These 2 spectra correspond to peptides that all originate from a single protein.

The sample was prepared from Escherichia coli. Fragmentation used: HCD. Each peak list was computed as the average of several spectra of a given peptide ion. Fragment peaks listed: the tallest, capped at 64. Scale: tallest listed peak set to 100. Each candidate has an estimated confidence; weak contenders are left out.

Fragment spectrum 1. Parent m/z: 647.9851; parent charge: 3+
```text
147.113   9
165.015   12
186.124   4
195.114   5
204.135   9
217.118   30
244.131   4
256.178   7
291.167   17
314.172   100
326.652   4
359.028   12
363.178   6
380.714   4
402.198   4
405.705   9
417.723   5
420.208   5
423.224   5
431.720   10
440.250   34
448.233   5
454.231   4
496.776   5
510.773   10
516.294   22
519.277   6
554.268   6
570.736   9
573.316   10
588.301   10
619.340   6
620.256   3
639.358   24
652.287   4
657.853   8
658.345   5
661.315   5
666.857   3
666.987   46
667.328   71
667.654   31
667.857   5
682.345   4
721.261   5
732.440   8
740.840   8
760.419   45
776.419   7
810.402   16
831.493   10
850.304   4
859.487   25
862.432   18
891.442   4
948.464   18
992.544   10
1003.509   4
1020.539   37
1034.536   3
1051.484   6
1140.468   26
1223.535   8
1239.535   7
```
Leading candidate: RVPYMLVC(+31.99)GDKEVESGK (0.99)
Fragment annotation: [(147.113, "y1"), (186.124, "y2-H2O"), (204.135, "y2"), (256.178, "b2"), (291.167, "y3"), (380.714, "b6²⁺"), (402.198, "y4-H2O"), (420.208, "y4"), (516.294, "b4"), (519.277, "y5"), (760.419, "b6"), (776.419, "y7"), (831.493, "a7"), (859.487, "b7"), (891.442, "y8"), (948.464, "y9")]

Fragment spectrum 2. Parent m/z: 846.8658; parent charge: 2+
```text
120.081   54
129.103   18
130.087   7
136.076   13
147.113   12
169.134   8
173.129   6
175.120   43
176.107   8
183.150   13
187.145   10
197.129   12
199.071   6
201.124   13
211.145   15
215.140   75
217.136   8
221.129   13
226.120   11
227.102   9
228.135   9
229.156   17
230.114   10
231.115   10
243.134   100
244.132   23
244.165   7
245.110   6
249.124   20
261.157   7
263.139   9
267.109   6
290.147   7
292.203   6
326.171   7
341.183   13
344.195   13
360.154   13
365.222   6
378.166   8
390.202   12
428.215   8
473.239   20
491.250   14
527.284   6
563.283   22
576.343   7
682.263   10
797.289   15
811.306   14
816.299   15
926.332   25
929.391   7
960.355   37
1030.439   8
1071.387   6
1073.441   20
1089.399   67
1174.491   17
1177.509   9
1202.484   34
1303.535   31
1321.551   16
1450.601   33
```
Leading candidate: IEFTLYDC(+305.07)LDR (0.99)
Fragment annotation: [(120.081, "immonium F"), (136.076, "immonium Y"), (175.120, "y1"), (215.140, "a2"), (221.129, "internal-FT-CO"), (231.115, "internal-FT-H2O"), (243.134, "b2"), (249.124, "internal-FT"), (290.147, "y2"), (360.154, "internal-EFT-H2O"), (378.166, "internal-EFT"), (390.202, "b3"), (473.239, "b4-H2O"), (491.250, "b4"), (811.306, "y4"), (926.332, "y5"), (1071.387, "y6-H2O"), (1089.399, "y6"), (1202.484, "y7"), (1303.535, "y8"), (1450.601, "y9")]

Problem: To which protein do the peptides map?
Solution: Threonine--tRNA ligase (thrS, P0A8M3).

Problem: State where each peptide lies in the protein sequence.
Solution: IEFTLYDCLDR (466-476), RVPYMLVCGDKEVESGK (589-605).

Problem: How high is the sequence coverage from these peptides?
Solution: Together they cover 28 out of 642 residues (4%).